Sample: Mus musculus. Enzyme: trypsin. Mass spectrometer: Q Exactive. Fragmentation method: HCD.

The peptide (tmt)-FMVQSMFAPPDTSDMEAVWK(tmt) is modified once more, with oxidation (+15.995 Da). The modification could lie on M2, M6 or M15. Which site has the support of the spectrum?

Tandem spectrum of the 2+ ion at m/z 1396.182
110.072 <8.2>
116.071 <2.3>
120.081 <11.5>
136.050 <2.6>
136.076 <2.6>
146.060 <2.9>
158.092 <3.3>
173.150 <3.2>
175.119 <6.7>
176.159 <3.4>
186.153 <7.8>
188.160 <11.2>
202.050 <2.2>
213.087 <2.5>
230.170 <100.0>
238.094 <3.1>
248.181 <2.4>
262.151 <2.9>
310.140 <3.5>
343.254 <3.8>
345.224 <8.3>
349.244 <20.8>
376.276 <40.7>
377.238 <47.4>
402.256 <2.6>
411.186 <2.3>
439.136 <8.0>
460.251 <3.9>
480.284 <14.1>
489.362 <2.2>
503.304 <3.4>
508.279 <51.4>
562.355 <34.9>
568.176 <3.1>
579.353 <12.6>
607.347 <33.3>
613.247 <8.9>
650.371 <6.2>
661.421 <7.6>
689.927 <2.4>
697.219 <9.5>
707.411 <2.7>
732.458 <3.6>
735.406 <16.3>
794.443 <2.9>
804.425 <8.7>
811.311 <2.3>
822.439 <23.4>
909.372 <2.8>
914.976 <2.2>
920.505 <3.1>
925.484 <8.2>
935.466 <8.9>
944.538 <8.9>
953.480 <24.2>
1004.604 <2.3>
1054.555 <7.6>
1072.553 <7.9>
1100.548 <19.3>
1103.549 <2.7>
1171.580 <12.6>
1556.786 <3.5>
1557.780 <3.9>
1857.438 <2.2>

Localized to M15: (tmt)-FMVQSMFAPPDTSDM(ox)EAVWK(tmt). A modification at M15 accounts for b_6 at 953.480, b_7 at 1100.548 and b_8 at 1171.580, whereas one at M6 does not. For b_2 at 508.279, b_3 at 607.347 and b_6 at 953.480, M15 gives a match and placement on M2 gives none.

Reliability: confident
Fragment matches: cleaved tag at 230.170, b_2 at 508.279, b_1 at 377.238, y_1 at 376.276, y_2 at 562.355, b_3 at 607.347, b_6 at 953.480, b_5 at 822.439, a_1 at 349.244, b_7 at 1100.548, b_4 at 735.406, a_2 at 480.284, b_8 at 1171.580, a_3 at 579.353, immonium F at 120.081, int. PPDTSD at 613.247, y_6-CH4SO at 944.538, b_6-H2O at 935.466, b_5-H2O at 804.425, a_6 at 925.484, a_7 at 1072.553, y_3 at 661.421, y_12-CH4SO M+1 at 1557.780, y_4 at 732.458, y_12-CH4SO at 1556.786, int. PPD at 310.140, a_5 at 794.443, a_4 at 707.411, int. PD at 213.087, int. PPDT at 411.186